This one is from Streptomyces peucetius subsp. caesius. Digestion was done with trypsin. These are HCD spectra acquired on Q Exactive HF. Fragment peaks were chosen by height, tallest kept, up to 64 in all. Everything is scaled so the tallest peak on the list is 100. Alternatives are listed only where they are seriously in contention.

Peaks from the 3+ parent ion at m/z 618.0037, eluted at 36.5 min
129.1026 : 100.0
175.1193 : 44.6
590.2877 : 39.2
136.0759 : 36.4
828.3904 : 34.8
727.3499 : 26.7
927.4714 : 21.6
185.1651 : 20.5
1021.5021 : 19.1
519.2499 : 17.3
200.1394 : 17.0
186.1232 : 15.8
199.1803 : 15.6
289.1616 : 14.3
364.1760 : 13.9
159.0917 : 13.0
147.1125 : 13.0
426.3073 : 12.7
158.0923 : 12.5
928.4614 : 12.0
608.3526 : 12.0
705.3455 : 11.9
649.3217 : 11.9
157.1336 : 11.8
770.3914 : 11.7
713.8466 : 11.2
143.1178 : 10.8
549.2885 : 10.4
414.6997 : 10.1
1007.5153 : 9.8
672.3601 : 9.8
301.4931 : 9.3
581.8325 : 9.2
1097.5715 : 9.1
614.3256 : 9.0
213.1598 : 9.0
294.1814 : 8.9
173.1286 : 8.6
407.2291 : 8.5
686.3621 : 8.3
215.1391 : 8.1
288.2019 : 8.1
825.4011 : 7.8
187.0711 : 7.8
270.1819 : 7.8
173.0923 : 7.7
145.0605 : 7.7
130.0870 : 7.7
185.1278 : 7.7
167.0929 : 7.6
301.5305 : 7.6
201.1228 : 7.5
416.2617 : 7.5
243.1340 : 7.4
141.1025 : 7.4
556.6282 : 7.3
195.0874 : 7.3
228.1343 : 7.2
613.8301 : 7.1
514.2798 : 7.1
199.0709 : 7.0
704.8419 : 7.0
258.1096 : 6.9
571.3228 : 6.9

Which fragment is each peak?
175.12: y1, 289.16: y3, 519.25: y5, 590.29: y6, 727.35: y7, 364.18: y7(2+), 828.39: y8, 414.70: y8(2+), 927.47: y9, 1097.57: y11, 549.29: y11(2+), 649.32: y13(2+), 713.85: y14(2+), 770.39: y15(2+), 556.63: y16(3+), 185.13: b2, 426.31: b4, 158.09: y1-17, 704.84: y14-18(2+), 705.35: y14-17(2+), 157.13: a2, 258.11: internal AEG, 270.18: internal GLV

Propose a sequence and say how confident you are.
#1 LAKLEAEGLVTHATEGGR: 0.99